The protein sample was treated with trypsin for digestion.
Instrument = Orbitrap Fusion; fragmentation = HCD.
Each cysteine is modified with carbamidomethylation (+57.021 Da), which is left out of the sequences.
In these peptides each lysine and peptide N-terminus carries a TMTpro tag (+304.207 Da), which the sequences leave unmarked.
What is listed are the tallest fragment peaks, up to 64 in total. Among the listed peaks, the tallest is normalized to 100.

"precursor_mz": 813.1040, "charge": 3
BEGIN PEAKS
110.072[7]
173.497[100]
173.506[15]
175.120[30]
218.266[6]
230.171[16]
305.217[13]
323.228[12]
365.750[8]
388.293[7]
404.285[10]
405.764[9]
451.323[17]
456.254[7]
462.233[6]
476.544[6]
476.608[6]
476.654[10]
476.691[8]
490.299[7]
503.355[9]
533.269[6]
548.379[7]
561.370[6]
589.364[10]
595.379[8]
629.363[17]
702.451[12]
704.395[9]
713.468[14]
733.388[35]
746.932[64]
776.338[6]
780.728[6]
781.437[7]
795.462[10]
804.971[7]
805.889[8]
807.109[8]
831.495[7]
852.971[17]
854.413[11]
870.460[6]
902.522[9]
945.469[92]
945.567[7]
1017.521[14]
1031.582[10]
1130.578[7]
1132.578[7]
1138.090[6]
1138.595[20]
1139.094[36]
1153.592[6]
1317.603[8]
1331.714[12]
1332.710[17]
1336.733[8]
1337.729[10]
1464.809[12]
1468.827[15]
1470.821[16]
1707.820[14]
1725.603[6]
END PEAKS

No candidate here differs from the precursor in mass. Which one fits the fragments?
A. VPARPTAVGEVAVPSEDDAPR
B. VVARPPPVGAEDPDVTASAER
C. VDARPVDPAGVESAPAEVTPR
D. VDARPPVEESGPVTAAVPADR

B = VVARPPPVGAEDPDVTASAER. Looking at matched b and y ions, we get 3 for A, 16 for B, 3 for C and 3 for D.

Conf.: high
Explained peaks: 175.120 = y1, 305.217 = tag ion, 365.750 = b4²⁺, 404.285 = b1, 405.764 = b5-NH3²⁺, 462.233 = y4, 503.355 = b2, 533.269 = y5, 713.468 = b4-NH3, 733.388 = y7, 746.932 = b12²⁺, 795.462 = b13²⁺, 805.889 = y16²⁺, 807.109 = p-H2O³⁺, 852.971 = b14²⁺, 854.413 = y17²⁺, 945.469 = y9, 1017.521 = y20²⁺, 1317.603 = y13, 1707.820 = y17